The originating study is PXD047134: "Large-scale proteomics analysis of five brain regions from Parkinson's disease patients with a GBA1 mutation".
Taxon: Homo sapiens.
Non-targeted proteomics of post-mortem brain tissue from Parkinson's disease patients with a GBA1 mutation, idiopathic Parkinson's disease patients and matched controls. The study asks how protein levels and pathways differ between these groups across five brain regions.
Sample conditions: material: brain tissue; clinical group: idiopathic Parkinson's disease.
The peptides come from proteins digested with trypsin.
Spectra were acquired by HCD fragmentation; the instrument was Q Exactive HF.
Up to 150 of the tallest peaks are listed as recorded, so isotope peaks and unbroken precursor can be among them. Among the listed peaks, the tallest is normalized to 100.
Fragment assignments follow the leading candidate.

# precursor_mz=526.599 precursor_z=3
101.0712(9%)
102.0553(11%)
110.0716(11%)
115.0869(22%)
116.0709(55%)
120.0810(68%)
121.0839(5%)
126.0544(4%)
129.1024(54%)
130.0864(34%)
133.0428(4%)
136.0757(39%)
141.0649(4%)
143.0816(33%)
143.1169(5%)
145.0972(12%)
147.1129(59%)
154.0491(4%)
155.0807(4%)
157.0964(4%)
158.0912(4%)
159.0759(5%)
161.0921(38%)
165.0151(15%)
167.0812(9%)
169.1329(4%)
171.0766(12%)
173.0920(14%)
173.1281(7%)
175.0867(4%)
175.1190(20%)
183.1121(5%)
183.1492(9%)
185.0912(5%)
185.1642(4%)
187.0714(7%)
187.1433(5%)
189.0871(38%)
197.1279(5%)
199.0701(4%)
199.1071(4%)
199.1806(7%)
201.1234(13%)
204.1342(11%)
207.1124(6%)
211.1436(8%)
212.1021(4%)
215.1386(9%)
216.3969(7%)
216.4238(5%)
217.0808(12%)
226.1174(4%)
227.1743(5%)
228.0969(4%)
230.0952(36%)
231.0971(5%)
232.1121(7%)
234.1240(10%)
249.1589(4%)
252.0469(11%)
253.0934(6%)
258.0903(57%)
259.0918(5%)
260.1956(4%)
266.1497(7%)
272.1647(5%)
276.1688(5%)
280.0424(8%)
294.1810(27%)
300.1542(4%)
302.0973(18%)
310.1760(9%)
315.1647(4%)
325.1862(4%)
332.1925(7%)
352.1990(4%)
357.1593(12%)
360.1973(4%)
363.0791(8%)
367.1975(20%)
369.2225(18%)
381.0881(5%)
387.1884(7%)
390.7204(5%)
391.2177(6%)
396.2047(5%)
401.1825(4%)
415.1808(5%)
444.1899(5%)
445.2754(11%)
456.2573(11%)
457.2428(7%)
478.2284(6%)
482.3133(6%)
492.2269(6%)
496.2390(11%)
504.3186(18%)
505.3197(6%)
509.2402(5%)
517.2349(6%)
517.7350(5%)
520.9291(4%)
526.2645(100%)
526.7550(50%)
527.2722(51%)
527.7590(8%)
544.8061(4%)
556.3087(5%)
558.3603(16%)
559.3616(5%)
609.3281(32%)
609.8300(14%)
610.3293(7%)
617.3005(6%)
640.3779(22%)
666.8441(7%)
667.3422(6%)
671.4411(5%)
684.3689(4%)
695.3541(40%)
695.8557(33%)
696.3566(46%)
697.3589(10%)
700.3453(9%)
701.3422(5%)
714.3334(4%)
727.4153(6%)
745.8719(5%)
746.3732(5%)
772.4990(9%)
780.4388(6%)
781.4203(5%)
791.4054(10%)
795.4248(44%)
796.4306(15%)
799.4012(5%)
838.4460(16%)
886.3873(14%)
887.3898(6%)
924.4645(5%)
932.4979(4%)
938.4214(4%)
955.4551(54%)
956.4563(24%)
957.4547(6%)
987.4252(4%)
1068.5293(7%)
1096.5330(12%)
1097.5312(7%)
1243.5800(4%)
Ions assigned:
147.1129  y1 +K
294.1810  y2 +F
204.1342  y3++ +L
504.3186  y4 +P
544.8061  y9++
609.3281  y10++ +E
666.8441  y11++ +D
695.3541  y12++ +G
745.8719  y13++ +T
189.0871  b2 +ST
129.1024  y1-H2O
130.0864  y1-NH3
276.1688  y2-H2O
171.0766  b2-H2O
228.0969  b3-H2O
161.0921  a2
300.1542  internal-PTT
302.0973  internal-GDE
456.2573  internal-RPTT
102.0553  Imm-E
120.0810  Imm-F
121.0839  Imm-F iso1
505.3197  y4 iso1
609.8300  y10++ iso1
610.3293  y10++ iso2
667.3422  y11++ iso1
695.8557  y12++ iso1
696.3566  y12++ iso2
746.3732  y13++ iso1
ID: STGDERPTTEPLFK
Confidence in the match: very high
Modifications: none
Elemental formula: C68H108N18O25
Share of listed intensity explained: 32%
Bond coverage: 9 of 13
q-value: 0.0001
Protein: Isoform 2 of Spectrin beta chain, erythrocytic (SPTB, P11277-2)
Organism: Homo sapiens
Precursor neutral mass: 1576.775 Da
Order not shown by the fragments: R6-E10